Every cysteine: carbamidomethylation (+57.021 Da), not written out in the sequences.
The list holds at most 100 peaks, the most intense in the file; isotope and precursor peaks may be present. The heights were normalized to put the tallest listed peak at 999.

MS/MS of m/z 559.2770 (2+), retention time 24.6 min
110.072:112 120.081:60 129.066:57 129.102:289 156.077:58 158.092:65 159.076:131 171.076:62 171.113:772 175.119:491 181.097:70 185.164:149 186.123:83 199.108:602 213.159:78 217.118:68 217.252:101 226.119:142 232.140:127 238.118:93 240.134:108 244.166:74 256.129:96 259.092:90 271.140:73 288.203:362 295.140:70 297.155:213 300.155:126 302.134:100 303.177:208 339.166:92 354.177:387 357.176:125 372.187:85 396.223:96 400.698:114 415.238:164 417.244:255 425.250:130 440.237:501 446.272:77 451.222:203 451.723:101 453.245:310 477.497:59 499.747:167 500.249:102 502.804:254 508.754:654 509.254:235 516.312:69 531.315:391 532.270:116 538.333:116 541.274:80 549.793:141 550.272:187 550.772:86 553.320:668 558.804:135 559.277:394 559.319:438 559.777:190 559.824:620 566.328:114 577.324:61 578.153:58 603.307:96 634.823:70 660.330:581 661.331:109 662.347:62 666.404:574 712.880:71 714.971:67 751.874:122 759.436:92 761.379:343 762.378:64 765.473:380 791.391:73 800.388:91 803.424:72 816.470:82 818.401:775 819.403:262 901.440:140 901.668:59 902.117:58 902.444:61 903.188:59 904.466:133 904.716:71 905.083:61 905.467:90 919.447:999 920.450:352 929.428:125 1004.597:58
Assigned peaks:
- y1 +R, 175.119
- y2 +L, 288.203
- y3 +E, 417.244
- y4 +D, 532.270
- y5 +A, 603.307
- y6 +G, 660.330
- y7 +T, 761.379
- y8 +G, 818.401
- y9 +T, 919.447
- y10^2 +P, 508.754
- b2 +TP, 199.108
- b3 +T, 300.155
- b4 +G, 357.176
- y1-17, 158.092
- y7-18^2, 372.187
- y8-18, 800.388
- y8-18^2, 400.698
- y9-18, 901.440
- y9-18^2, 451.222
- y10-18^2, 499.747
- b2-18, 181.097
- b4-18, 339.166
- a2, 171.113
- p-18^2, 550.272
- p^2, 559.277
- GA internal, 129.066
- TG internal, 159.076
- PTG-18 internal, 238.118
- PTG internal, 256.129
- y9-18^2 13C, 451.723
- y10-18^2 13C, 500.249
- y10^2 13C, 509.254
- p-18^2 13C, 550.772
- p^2 13C, 559.777
- y6 13C, 661.331
- y7 13C, 762.378
- y8 13C, 819.403
- y9-18 13C, 902.444
- y9 13C, 920.450
Proposed peptides:
1) TPTGTGADELR	0.99
Calculated mass: 1116.5411 Da; Precursor mass error: -1.5 ppm; Share of listed intensity explained: 51%; Cleavages seen: 10 of 10; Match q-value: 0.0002; Protein: Cytosolic sorting protein GGA2/TOM1 (A0A0F7SUZ4); Residues: 457-467; Taxon: Phaffia rhodozyma; Neutral mass: 1116.539 Da

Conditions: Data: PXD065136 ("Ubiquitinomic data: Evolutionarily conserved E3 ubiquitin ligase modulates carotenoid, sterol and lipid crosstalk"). The sample was sourced from Phaffia rhodozyma. Experimental condition: strain: CBS 6938; material: cells; time: 12 h culture; extract: K-ε-GG ubiquitin remnant peptide enrichment. Digestion: trypsin. For these measurements the instrument was Q Exactive HF-X and fragmentation was done by HCD.